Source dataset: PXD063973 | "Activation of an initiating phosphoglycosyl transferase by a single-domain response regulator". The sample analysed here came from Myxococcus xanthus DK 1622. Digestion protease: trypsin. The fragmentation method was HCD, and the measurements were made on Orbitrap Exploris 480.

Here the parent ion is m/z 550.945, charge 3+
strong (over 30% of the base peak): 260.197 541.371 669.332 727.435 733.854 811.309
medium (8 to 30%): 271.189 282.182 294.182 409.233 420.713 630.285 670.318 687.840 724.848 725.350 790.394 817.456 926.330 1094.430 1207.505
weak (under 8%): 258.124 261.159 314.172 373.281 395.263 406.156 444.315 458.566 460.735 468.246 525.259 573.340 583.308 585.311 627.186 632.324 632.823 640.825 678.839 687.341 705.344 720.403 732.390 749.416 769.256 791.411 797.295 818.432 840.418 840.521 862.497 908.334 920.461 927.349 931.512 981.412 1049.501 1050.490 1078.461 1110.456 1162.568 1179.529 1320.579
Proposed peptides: {"ALEGDTSDIGEPAILK plus a sodium ion in place of a proton (+21.982 Da), site not determined": 0.90}
Fragment ions:
733.854: y14²⁺
541.371: y5
669.332: y13²⁺
811.309: b8
727.435: y7
260.197: y2
725.350: y14-H2O²⁺+i
724.848: y14-H2O²⁺
271.189: y5²⁺
1207.505: b12
282.182: internal PAI
790.394: y15²⁺
583.308: y11²⁺
373.281: y3
981.412: b10
395.263: internal PAIL
640.825: y12²⁺
840.521: y8
314.172: b3
444.315: y4
1110.456: b11